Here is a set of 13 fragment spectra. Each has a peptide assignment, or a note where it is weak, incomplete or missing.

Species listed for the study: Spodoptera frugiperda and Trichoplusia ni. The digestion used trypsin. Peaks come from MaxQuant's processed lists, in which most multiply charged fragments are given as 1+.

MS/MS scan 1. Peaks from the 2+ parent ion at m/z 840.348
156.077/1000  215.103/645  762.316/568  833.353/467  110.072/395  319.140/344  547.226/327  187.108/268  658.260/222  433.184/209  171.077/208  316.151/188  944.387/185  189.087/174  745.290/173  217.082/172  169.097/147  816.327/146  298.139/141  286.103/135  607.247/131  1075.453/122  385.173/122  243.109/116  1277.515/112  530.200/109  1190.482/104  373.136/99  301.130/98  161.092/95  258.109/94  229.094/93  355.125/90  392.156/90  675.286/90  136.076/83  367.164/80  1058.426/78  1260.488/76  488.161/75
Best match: VDTSSDNQASQNNYH
How sure: very strong, 99%
Share of listed intensity explained: 89%
Labelled peaks: 156.08 is y1, 319.14 is y2, 433.18 is y3, 547.23 is y4, 675.29 is y5, 762.32 is y6, 833.35 is y7, 1075.45 is y9, 1190.48 is y10, 1277.52 is y11, 215.10 is b2, 316.15 is b3, 301.13 is y2-H2O, 530.20 is y4-NH3, 658.26 is y5-NH3, 745.29 is y6-NH3, 816.33 is y7-NH3, 944.39 is y8-NH3, 1058.43 is y9-NH3, 1260.49 is y11-NH3, 298.14 is b3-H2O, 385.17 is b4-H2O, 187.11 is a2, 161.09 is internal TS-CO, 171.08 is internal TS-H2O, 189.09 is internal TS, 217.08 is internal DT, 229.09 is internal NN, 243.11 is internal NQ, 392.16 is internal NNY, 110.07 is immonium H, 136.08 is immonium Y

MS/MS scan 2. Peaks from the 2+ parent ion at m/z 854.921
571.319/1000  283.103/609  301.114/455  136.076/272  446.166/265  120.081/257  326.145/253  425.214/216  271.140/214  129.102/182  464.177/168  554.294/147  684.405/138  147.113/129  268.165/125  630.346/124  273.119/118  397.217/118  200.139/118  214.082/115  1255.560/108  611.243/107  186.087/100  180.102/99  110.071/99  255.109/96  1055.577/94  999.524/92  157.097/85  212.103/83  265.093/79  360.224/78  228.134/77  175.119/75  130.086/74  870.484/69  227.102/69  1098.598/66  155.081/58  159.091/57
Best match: (fo)-NSSFFVEWIPNNVK
How sure: moderate, 80%
Other possibilities: anything else (very weak, 20%)
Labelled peaks: 147.11 is y1, 360.22 is y3, 571.32 is y5, 684.41 is y6, 870.48 is y7, 999.52 is y8, 1098.60 is y9, 464.18 is b4, 611.24 is b5, 129.10 is y1-H2O, 130.09 is y1-NH3, 554.29 is y5-NH3, 446.17 is b4-H2O, 326.15 is internal PNN, 425.21 is internal PNNV, 120.08 is immonium F, 159.09 is immonium W

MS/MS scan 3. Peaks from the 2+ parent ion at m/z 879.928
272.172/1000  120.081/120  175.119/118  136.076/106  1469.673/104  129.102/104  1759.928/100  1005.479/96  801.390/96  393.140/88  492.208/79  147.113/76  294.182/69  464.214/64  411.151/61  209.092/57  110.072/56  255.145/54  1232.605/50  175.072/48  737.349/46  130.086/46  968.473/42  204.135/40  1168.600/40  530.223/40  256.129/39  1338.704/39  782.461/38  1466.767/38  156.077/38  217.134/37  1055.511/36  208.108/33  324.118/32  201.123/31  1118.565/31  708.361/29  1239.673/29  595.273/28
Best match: QPDSVNLGFPVW(diox)DPR
How sure: strong, 85%
Other possibilities: anything else (very weak, 15%)
Share of listed intensity explained: 60%
Labelled peaks: 175.12 is y1, 272.17 is y2, 801.39 is y6, 1005.48 is y8, 1118.57 is y9, 1232.61 is y10, 1055.51 is b10, 255.15 is y2-NH3, 208.11 is b2-H2O, 209.09 is b2-NH3, 324.12 is b3-NH3, 411.15 is b4-NH3, 737.35 is b7-NH3, 1469.67 is b13-H2O, 530.22 is internal PVW(diox)D, 120.08 is immonium F

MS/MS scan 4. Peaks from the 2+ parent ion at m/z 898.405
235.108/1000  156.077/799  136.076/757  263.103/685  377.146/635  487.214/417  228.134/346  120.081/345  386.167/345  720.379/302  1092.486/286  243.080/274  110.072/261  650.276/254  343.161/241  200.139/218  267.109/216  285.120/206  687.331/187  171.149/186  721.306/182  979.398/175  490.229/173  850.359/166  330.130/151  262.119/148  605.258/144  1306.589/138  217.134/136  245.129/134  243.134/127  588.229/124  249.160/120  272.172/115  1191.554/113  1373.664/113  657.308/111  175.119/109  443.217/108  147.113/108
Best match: DFNLDVLEEAYTTEH
How sure: very strong, 99%
Share of listed intensity explained: 81%
Labelled peaks: 156.08 is y1, 285.12 is y2, 386.17 is y3, 487.21 is y4, 650.28 is y5, 850.36 is y7, 979.40 is y8, 1092.49 is y9, 1191.55 is y10, 1306.59 is y11, 263.10 is b2, 377.15 is b3, 490.23 is b4, 605.26 is b5, 267.11 is y2-H2O, 588.23 is b5-NH3, 235.11 is a2, 200.14 is internal NL-CO, 228.13 is internal NL, 243.13 is internal LE, 262.12 is internal FN, 330.13 is internal EEA, 343.16 is internal NLD, 443.22 is internal LEEA, 110.07 is immonium H, 120.08 is immonium F, 136.08 is immonium Y

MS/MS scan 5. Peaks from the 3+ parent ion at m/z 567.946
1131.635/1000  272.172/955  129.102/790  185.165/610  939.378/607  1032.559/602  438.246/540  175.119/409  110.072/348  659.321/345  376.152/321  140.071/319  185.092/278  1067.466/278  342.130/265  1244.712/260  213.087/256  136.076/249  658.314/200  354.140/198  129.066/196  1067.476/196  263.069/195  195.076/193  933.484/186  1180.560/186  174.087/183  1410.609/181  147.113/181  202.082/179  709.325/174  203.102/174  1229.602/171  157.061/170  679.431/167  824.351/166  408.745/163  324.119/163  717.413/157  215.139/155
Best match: ETEIVSEHIKPS(ph)PR
How sure: strong, 95%
Share of listed intensity explained: 47%; From protein: Serine/arginine repetitive matrix protein 2 (LOC118270277, A0A9R0EKP6)
Labelled peaks: 175.12 is y1, 272.17 is y2, 1229.60 is y10, 659.32 is b6, 438.25 is y4-H3PO4, 679.43 is y6-H3PO4, 408.75 is y7-H3PO4^2+, 1032.56 is y9-H3PO4, 1131.64 is y10-H3PO4, 1244.71 is y11-H3PO4, 213.09 is b2-H2O, 342.13 is b3-H2O, 203.10 is a2, 354.14 is internal SEH, 110.07 is immonium H

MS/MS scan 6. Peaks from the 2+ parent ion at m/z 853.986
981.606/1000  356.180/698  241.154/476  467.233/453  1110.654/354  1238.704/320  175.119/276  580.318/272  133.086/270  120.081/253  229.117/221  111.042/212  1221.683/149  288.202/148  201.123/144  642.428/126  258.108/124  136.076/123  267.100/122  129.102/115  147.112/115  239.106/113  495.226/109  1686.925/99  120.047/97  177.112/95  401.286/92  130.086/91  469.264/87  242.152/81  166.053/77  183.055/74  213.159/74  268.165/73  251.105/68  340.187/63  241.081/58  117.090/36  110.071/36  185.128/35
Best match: (fo)-VIDIQEPLEQLILR
How sure: strong, 85%
Other possibilities: anything else (very weak, 15%)
Share of listed intensity explained: 60%
Labelled peaks: 175.12 is y1, 288.20 is y2, 401.29 is y3, 642.43 is y5, 981.61 is y8, 1110.65 is y9, 1238.70 is y10, 241.15 is b2, 356.18 is b3, 469.26 is b4, 1221.68 is y10-NH3, 213.16 is a2, 201.12 is internal ID-CO, 229.12 is internal ID, 242.15 is internal IQ, 258.11 is internal QE, 340.19 is internal EPL

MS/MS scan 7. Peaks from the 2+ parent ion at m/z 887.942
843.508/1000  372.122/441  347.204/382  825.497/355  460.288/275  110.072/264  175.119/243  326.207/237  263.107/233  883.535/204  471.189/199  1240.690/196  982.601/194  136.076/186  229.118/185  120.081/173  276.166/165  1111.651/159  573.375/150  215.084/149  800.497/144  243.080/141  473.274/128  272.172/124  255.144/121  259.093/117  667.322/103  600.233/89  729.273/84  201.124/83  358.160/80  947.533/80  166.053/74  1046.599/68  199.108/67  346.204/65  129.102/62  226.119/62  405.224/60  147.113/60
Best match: C(pyrocam)VEVEEVM(ox)NLLLATR
How sure: moderate, 75%
Other possibilities: anything else (very weak, 25%)
Labelled peaks: 175.12 is y1, 276.17 is y2, 347.20 is y3, 460.29 is y4, 573.38 is y5, 800.50 is y7, 947.53 is y8, 1046.60 is y9, 243.08 is b2, 372.12 is b3, 471.19 is b4, 600.23 is b5, 729.27 is b6, 883.54 is y8-CH4SO, 982.60 is y9-CH4SO, 1111.65 is y10-CH4SO, 1240.69 is y11-CH4SO, 215.08 is a2, 358.16 is internal EVE

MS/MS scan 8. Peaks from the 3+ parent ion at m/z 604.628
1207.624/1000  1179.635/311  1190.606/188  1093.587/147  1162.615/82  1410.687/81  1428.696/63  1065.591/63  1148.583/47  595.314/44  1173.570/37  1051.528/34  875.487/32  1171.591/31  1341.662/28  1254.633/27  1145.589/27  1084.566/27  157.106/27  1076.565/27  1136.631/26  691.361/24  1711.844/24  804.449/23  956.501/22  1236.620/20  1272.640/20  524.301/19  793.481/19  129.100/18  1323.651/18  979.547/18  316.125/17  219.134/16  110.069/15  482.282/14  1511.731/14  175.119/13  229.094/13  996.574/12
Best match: KPANASHLHQSTSSM(ox)LS
How sure: strong, 90%
Share of listed intensity explained: 9%
Labelled peaks: 219.13 is y2, 956.50 is b9, 1084.57 is b10, 1171.59 is b11, 1272.64 is b12, 1254.63 is b12-H2O, 1341.66 is b13-H2O, 1428.70 is b14-H2O, 110.07 is immonium H

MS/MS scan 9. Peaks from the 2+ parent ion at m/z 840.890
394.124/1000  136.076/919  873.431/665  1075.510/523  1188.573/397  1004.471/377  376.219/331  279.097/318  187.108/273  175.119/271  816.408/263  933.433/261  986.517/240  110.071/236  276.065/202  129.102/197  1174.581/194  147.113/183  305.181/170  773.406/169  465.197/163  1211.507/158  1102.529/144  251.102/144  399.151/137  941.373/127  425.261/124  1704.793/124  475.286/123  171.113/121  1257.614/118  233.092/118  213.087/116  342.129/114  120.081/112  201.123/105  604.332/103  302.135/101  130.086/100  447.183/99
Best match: YDDVSDLGPDEVASAK
How sure: strong, 90%
Share of listed intensity explained: 63%; From protein: Membrane-associated progesterone receptor component 1 (LOC118263624, A0A9R0EGJ2)
Labelled peaks: 147.11 is y1, 305.18 is y3, 376.22 is y4, 475.29 is y5, 604.33 is y6, 816.41 is y8, 873.43 is y9, 986.52 is y10, 1188.57 is y12, 279.10 is b2, 394.12 is b3, 129.10 is y1-H2O, 130.09 is y1-NH3, 201.12 is y2-NH3, 251.10 is a2, 171.11 is internal LG, 187.11 is internal VS, 213.09 is internal PD, 302.14 is internal DVS, 342.13 is internal PDE, 399.15 is internal GPDE, 136.08 is immonium Y

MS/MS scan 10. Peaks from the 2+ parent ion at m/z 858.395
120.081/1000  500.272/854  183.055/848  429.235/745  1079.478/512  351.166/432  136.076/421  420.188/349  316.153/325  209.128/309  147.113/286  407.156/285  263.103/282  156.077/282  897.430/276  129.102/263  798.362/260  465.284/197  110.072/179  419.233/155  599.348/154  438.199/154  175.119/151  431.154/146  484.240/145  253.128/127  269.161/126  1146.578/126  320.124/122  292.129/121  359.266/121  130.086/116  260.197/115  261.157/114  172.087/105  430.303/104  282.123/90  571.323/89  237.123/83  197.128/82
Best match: SGFDVFNALDLM(ox)ENK
How sure: weak, 45%
Other possibilities: anything else (weak, 55%)
Labelled peaks: 147.11 is y1, 261.16 is y2, 292.13 is b3, 407.16 is b4, 129.10 is y1-H2O, 130.09 is y1-NH3, 1146.58 is y10-CH4SO, 120.08 is immonium F

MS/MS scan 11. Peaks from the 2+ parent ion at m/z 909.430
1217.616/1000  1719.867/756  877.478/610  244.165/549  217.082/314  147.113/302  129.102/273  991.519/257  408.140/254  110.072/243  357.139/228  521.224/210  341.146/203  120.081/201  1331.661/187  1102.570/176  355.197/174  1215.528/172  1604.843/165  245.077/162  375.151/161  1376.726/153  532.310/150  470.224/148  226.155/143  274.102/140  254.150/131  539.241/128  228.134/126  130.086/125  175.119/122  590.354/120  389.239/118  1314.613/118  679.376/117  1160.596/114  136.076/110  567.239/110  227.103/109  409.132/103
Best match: DEFQHTSLAADVMQPK as its M+1 isotope
How sure: strong, 90%
Share of listed intensity explained: 31%
Labelled peaks: 147.11 is y1, 244.17 is y2, 1160.60 is y11, 245.08 is b2, 1215.53 is b11, 129.10 is y1-H2O, 130.09 is y1-NH3, 226.16 is y2-H2O, 355.20 is y3-NH3, 217.08 is a2, 110.07 is immonium H, 120.08 is immonium F

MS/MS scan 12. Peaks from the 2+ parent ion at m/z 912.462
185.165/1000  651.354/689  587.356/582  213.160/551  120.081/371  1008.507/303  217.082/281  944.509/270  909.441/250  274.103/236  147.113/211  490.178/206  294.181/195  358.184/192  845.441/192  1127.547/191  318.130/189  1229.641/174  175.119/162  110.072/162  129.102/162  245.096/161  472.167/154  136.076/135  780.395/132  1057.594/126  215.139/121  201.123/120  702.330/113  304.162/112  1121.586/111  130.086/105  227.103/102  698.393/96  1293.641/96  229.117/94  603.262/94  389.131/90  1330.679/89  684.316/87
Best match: VITDTGDIVEEPM(ox)LFK as its M+1 isotope
How sure: strong, 95%
Share of listed intensity explained: 82%
Labelled peaks: 147.11 is y1, 294.18 is y2, 651.35 is y5, 780.40 is y6, 909.44 is y7, 1008.51 is y8, 1121.59 is y9, 1293.64 is y11, 213.16 is b2, 702.33 is b7, 129.10 is y1-H2O, 130.09 is y1-NH3, 587.36 is y5-CH4SO, 845.44 is y7-CH4SO, 944.51 is y8-CH4SO, 1057.59 is y9-CH4SO, 1229.64 is y11-CH4SO, 684.32 is b7-H2O, 185.17 is a2, 201.12 is internal DI-CO, 215.14 is internal IT, 217.08 is internal TD, 227.10 is internal EP, 229.12 is internal DI, 245.10 is internal PM(ox), 274.10 is internal DTG, 318.13 is internal TDT, 389.13 is internal DTGD, 120.08 is immonium F

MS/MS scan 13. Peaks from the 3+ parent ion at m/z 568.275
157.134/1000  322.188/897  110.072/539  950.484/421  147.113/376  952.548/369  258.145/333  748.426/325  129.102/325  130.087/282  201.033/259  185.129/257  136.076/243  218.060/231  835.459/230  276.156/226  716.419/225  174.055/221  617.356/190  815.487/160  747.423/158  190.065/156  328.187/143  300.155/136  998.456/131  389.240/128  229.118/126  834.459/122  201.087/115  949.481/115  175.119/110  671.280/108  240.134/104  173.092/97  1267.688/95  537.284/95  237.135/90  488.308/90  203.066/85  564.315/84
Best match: GC(cam)W(diox)DSIHVVEVIEK
How sure: strong, 90%
Share of listed intensity explained: 41%
Labelled peaks: 147.11 is y1, 276.16 is y2, 389.24 is y3, 488.31 is y4, 617.36 is y5, 716.42 is y6, 815.49 is y7, 952.55 is y8, 1267.69 is y11, 218.06 is b2, 129.10 is y1-H2O, 130.09 is y1-NH3, 258.15 is y2-H2O, 190.07 is a2, 328.19 is internal VVE, 110.07 is immonium H